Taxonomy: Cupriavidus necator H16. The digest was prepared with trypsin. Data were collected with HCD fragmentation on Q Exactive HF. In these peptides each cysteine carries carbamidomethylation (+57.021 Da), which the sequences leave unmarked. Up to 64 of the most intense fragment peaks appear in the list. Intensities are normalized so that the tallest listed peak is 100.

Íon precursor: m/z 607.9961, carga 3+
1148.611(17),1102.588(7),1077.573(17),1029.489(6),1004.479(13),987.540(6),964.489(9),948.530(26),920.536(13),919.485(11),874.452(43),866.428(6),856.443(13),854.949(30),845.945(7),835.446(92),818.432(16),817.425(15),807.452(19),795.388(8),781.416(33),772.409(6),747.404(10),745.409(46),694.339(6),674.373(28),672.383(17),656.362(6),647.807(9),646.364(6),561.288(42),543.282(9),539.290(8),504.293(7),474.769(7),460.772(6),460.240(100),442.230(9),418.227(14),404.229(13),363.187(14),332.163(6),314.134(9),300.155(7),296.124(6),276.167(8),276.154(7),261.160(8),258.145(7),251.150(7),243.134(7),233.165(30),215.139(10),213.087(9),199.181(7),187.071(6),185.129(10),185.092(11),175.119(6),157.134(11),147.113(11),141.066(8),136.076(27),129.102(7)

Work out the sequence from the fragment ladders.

The precursor is at m/z 607.9961, its charge is 3+, and its neutral mass is 1820.966 Da.

y series, read from the C-terminus, beginning at water plus a proton (19.018):
y1 147.113: +128.095 = K
y2 276.154: +129.041 = E
y3 363.187: +87.033 = S
y4 460.240: +97.053 = P
y5 561.288: +101.048 = T
y6 674.373: +113.085 = L/I
y7 745.409: +71.036 = A
y8 874.452: +129.043 = E
y9 987.540: +113.088 = L/I
Last y ion to MH+: 834.43 = a stretch that the mass alone does not identify

b-ion series, N-terminus onward, starting at 1.007 (a proton):
b2 261.160: +260.153 = a gap consistent with F + L/I
b4 504.293: +243.133 = a gap consistent with D + K, or R + S
b6 672.383: +168.090 = a gap consistent with A + P
b7 835.446: +163.063 = Y
b8 948.530: +113.084 = L/I
b9 1077.573: +129.043 = E
b10 1148.611: +71.038 = A

Putting the steps together: <260.153><243.133><168.090>YLEALTPSEK. This is not a full sequence. L stands for leucine or isoleucine, which have the same mass.

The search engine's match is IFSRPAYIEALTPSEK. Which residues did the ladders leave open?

260.153 = IF (calculated 260.152)
243.133 = SR (calculated 243.133)
168.090 = PA (calculated 168.090)
The peptide's calculated mass is 1820.967 Da.

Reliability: confident, 99%
Interpreted peaks: 129.10 -> y1-H2O; 136.08 -> Imm-Y; 147.11 -> y1; 157.13 -> int. AL-CO; 185.09 -> int. PS; 185.13 -> int. AL; 215.14 -> int. LT; 233.17 -> a2; 243.13 -> int. IE; 258.15 -> y2-H2O; 261.16 -> b2; 276.15 -> y2; 296.12 -> int. PSE-H2O; 314.13 -> int. PSE; 332.16 -> int. PAY; 363.19 -> y3; 418.23 -> b7^2; 442.23 -> y4-H2O; 460.24 -> y4; 474.77 -> b8^2; 504.29 -> b4; 539.29 -> b9^2; 543.28 -> y5-H2O; 561.29 -> y5; 656.36 -> y6-H2O; 672.38 -> b6; 674.37 -> y6; 745.41 -> y7; 772.41 -> y14-H2O^2; 781.42 -> y14^2; 807.45 -> a7; 835.45 -> b7; 845.95 -> y15-H2O^2; 854.95 -> y15^2; 856.44 -> y8-H2O; 874.45 -> y8; 920.54 -> a8; 948.53 -> b8; 987.54 -> y9; 1077.57 -> b9; 1148.61 -> b10